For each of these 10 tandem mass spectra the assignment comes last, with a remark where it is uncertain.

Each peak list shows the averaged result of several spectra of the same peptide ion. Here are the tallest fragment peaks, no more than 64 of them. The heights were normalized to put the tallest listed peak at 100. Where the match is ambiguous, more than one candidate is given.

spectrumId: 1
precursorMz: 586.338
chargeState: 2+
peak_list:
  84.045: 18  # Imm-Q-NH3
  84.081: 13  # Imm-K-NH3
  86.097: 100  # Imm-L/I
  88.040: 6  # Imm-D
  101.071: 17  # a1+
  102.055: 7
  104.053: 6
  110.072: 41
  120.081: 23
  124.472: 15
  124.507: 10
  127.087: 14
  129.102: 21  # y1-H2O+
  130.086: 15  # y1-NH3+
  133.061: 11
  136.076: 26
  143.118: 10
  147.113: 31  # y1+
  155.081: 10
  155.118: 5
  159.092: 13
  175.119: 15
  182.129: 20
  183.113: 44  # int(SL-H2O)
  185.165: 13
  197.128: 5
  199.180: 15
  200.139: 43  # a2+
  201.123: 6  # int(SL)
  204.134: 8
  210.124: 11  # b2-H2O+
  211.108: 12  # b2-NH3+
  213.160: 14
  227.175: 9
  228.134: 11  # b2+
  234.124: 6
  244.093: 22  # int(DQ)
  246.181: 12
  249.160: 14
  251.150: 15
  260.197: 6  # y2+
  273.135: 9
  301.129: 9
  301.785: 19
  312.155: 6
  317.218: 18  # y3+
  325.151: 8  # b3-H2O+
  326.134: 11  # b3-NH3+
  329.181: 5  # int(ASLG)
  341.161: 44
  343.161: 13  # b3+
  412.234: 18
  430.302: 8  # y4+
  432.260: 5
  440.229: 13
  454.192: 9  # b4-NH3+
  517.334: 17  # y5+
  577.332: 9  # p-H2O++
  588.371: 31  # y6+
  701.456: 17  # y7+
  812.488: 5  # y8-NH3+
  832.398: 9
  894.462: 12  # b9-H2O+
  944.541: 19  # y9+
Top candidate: QVDQLASLGIK (99%)
Theoretical neutral mass: 1170.6608 Da
Order taken from the database: Q1-V2

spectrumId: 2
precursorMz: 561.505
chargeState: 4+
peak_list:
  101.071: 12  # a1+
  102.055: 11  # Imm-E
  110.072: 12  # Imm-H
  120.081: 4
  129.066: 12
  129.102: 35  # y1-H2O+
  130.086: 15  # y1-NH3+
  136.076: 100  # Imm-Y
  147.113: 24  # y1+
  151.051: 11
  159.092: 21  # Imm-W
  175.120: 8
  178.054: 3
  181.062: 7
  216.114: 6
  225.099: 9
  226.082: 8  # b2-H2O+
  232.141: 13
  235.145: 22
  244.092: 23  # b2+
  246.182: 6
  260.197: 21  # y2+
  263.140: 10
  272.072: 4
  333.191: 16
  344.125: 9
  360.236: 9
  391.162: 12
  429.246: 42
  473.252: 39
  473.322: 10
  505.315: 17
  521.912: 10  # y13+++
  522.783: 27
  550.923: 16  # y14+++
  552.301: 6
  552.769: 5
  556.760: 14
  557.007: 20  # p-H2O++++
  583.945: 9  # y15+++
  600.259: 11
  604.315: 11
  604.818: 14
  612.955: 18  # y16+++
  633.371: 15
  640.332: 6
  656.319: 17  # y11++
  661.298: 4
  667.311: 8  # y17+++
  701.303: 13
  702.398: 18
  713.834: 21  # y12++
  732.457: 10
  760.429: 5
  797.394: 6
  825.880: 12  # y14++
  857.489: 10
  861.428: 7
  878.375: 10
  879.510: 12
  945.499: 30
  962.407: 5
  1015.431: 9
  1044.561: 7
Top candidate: QN[Deamidated]YSVSHN[Deamidated]GRWDYGTSELK (99%)
Theoretical neutral mass: 2241.9927 Da
Order taken from the database: Q1-N2, G9-E17

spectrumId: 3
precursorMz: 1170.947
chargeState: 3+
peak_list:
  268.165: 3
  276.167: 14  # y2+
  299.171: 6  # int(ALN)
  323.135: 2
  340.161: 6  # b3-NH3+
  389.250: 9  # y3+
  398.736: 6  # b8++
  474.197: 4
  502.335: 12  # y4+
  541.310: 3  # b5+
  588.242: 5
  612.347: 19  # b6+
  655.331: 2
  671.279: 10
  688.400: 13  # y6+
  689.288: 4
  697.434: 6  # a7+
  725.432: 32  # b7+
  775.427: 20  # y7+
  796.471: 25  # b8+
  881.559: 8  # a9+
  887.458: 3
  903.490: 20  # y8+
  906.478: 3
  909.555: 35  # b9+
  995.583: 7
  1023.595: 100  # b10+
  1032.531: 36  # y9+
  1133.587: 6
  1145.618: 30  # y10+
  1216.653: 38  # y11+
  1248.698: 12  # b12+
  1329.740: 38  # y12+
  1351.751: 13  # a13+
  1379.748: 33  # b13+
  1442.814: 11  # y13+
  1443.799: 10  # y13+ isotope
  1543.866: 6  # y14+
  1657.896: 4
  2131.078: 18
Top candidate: RAEIAAIALNPQMPDFN[Deamidated]NTILALEQSGELLTR (70%); alternatively RAEIAAIALNPQMPDFNN[Deamidated]TILALEQSGELLTR (25%)
The peaks do not settle the modification site.

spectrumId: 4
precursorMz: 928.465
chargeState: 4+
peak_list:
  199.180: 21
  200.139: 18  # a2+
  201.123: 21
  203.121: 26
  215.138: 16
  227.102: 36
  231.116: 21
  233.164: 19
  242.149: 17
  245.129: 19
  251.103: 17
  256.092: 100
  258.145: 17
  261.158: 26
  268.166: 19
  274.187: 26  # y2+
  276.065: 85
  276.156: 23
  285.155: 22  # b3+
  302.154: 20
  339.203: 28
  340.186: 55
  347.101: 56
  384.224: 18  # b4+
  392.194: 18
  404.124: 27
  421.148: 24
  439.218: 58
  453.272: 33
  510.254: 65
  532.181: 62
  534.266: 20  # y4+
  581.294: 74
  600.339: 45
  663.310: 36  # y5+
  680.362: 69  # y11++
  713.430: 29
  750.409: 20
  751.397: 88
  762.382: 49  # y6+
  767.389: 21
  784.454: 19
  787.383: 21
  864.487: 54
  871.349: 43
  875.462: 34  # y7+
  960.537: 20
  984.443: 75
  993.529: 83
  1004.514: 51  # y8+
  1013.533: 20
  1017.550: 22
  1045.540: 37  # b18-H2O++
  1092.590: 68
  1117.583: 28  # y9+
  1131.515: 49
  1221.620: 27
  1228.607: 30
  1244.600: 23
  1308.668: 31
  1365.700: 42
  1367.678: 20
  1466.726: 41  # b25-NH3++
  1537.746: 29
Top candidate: QVGVPYIIVFLNKC[Carbamidomethyl]DM[Oxidation]VDDEELLELVEMEVR (90%)
Theoretical neutral mass: 3709.8293 Da
Order taken from the database: Q1-G3, P5-E20, E21-L22, M28-E29, V30-R31

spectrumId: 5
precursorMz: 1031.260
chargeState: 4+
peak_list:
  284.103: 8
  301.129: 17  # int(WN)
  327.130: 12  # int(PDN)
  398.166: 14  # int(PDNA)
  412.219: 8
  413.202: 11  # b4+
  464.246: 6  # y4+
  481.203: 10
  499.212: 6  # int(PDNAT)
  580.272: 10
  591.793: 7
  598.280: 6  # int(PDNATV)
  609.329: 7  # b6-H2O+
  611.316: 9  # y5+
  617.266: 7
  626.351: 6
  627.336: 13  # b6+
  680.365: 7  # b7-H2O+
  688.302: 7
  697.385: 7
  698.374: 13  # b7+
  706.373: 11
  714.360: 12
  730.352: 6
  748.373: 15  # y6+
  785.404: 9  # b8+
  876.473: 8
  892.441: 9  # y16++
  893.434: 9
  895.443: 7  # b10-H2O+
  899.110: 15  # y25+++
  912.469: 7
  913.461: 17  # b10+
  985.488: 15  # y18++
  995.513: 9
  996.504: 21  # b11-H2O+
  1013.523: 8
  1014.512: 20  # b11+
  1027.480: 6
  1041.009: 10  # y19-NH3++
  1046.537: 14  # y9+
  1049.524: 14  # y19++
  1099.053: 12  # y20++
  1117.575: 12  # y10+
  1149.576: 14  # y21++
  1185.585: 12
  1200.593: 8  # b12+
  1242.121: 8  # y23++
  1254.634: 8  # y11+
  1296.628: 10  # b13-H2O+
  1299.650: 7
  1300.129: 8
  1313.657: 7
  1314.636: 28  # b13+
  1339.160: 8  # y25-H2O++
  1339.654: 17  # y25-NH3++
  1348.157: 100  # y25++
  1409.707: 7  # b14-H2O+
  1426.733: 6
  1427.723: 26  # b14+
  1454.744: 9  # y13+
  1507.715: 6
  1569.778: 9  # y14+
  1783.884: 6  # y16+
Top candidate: PTN[Deamidated]VTLASGATWNIPDNATVQSVVDDLSHAGQIHFTSTR (99%)
Theoretical neutral mass: 4121.0090 Da
Order taken from the database: P1-V4, T5-L6, G9-A10, P15-D16, N17-A18, S22-V23, V24-D25, L27-S28, G31-I33, T36-R39

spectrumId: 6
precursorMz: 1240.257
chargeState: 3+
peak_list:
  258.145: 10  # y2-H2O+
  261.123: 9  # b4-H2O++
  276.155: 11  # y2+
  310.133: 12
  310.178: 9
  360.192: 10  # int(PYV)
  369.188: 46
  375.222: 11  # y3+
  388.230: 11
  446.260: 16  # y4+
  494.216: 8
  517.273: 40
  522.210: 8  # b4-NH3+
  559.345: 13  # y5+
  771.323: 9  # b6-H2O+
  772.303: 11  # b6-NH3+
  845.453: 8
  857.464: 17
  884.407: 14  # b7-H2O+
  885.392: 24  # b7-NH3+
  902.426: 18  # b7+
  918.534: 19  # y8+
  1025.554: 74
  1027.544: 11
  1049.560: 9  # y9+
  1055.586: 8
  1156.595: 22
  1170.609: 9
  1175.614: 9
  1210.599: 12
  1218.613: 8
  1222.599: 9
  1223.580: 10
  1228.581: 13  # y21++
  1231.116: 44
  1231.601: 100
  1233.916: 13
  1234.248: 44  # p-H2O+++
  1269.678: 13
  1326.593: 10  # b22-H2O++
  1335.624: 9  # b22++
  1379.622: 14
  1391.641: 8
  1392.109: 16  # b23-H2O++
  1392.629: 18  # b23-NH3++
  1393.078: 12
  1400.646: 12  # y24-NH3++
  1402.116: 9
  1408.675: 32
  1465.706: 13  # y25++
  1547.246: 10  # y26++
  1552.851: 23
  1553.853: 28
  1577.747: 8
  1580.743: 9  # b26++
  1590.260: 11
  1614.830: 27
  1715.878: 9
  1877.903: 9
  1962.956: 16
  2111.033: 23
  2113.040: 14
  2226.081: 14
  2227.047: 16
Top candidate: QSWHSYIPYTDRIEYLGGC[Carbamidomethyl]VN[Deamidated]EMPYVLAVEK (90%)
Theoretical neutral mass: 3717.7484 Da
Order taken from the database: Q1-S5, P8-T10, D11-E22, P24-V26, E30-K31

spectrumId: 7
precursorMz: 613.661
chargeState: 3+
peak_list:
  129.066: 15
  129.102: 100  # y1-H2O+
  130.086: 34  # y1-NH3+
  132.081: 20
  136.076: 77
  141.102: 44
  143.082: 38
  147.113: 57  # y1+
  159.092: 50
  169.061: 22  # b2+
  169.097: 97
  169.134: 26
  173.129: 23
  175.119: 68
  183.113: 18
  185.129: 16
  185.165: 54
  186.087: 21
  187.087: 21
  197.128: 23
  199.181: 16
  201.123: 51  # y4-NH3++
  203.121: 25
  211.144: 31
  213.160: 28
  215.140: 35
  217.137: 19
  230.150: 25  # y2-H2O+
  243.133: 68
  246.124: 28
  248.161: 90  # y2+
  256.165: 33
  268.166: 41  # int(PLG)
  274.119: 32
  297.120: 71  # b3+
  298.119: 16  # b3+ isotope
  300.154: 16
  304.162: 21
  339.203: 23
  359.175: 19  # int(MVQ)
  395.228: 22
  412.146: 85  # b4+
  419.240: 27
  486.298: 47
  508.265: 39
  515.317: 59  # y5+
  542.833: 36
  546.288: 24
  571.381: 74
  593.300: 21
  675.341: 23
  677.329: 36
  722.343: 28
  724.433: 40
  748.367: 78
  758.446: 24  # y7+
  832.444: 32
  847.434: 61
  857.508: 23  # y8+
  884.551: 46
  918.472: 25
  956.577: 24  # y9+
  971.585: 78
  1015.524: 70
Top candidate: Q[Gln->pyro-Glu]GQDLMVQVVKDPLGTK (99%)
Theoretical neutral mass: 1837.9608 Da
Order taken from the database: Q1-G2, L5-Q8, K11-D12, P13-G15

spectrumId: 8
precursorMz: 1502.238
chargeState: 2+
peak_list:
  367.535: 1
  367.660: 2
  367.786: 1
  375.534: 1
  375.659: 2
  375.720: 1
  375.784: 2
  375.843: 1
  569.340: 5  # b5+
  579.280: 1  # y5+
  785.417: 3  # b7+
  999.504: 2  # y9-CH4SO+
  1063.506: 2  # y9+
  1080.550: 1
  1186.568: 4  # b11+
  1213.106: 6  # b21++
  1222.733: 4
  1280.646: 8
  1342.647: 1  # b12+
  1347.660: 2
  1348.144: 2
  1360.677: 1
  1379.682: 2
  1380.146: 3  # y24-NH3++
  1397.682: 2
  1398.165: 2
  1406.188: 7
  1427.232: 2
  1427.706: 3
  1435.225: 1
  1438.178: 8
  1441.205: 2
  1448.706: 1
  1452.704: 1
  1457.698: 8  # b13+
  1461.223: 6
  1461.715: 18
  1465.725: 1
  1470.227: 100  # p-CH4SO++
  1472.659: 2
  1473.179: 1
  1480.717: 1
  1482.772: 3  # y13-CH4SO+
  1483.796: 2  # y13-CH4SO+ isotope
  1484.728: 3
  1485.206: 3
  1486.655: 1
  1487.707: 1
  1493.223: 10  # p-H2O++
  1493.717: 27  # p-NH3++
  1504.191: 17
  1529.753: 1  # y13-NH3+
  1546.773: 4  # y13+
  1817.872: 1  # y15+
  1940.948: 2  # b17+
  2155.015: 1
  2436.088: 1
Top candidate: RAVIESENSAERDQLLENLQEGM[Oxidation]EVK (90%)
Theoretical neutral mass: 3002.4615 Da
Order taken from the database: R1-E5, S6-E7, N8-E11, Q14-E17, N18-E21, G22-K26

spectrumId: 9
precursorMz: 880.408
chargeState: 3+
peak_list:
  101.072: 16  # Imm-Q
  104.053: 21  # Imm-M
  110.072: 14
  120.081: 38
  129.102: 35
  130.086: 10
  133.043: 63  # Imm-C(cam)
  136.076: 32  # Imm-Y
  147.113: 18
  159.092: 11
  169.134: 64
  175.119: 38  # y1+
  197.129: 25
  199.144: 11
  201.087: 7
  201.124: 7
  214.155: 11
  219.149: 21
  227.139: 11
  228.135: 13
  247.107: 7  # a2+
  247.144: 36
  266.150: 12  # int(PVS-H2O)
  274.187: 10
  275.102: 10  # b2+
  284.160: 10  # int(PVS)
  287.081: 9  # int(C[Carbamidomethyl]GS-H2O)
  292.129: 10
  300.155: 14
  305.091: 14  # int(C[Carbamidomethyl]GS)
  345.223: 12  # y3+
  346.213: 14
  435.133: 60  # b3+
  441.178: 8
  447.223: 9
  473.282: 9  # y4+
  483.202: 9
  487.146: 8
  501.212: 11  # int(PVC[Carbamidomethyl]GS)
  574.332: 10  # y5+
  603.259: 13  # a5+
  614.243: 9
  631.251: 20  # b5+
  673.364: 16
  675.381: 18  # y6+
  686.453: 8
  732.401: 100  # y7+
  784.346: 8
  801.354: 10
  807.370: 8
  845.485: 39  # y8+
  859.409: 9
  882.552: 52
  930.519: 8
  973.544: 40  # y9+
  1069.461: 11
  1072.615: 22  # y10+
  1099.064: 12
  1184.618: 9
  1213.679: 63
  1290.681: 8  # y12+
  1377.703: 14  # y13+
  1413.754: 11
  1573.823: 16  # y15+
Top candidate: Q[Gln->pyro-Glu]YC[Carbamidomethyl]PVC[Carbamidomethyl]GSMPVSSMVQIGTTQGLR (99%)
Theoretical neutral mass: 2638.2012 Da
Order taken from the database: Q1-Y2, P4-V5, C6-M9, P10-V11, S13-M14, G22-L23

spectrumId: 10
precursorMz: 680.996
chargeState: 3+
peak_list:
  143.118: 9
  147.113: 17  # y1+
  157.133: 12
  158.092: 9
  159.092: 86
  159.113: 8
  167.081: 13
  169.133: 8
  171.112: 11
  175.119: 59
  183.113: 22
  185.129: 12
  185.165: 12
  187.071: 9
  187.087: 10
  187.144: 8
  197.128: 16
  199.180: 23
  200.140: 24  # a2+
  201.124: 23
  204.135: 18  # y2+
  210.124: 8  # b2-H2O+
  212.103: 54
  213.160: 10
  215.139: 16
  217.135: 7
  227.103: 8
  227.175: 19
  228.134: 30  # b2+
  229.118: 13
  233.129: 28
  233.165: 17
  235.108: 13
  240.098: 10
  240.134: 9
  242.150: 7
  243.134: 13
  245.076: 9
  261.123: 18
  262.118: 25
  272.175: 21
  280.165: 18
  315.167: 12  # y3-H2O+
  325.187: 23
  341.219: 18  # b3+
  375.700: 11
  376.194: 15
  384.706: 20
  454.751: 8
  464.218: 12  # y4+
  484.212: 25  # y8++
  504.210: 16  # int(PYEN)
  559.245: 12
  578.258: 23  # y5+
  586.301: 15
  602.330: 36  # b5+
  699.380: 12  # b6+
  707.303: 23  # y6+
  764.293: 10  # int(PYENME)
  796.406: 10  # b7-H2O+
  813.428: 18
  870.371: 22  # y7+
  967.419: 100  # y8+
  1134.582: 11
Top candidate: QVIFNPN[Deamidated]LFPYENMEGK (90%); alternatively QVIFN[Deamidated]PNLFPYENMEGK (5%)
The peaks do not settle the modification site.
Theoretical neutral mass: 2039.9663 Da
Order taken from the database: Q1-V2, F4-N5, N7-F9, M14-E15

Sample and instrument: The sample is from Escherichia coli. Fragmentation by HCD.